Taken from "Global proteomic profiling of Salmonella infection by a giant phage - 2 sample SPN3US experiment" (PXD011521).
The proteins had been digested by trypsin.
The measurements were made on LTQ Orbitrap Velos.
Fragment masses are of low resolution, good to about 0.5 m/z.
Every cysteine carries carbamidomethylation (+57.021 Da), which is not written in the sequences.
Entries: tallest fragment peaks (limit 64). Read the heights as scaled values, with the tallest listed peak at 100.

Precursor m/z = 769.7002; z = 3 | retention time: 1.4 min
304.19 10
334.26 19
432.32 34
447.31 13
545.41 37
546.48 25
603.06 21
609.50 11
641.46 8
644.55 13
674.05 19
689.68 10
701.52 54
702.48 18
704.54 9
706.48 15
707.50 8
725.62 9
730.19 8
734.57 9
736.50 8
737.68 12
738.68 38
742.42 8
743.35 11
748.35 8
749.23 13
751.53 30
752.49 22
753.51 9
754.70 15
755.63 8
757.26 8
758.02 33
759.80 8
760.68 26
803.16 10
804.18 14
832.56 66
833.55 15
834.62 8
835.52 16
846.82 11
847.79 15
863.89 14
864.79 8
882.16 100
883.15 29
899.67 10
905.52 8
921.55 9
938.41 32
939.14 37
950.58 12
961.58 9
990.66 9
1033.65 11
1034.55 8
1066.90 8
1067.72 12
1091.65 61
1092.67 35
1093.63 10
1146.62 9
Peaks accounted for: y2 (304.19), y3 (432.32), y4 (545.41), y5 (644.55), y6 (701.52), y7 (832.56), y8 (961.58), b7 (706.48), b8 (835.52), b10 (1033.65), b11 (1146.62), b12++ (609.50), b13++ (674.05), b14++ (738.68), b15++ (804.18), b17++ (882.16), b18++ (938.41), y6 isotope (702.48), b7 isotope (707.50), y7 isotope (833.55), b10 isotope (1034.55)
Ranking:
1. MPSAVGYQ[Deamidated]PTLAEEMGVLQER - 90%
Elemental formula: C99H159N25O34S2; Intensity explained: 45%; Bonds covered: 12 of 20; Measured neutral mass: 2306.079 Da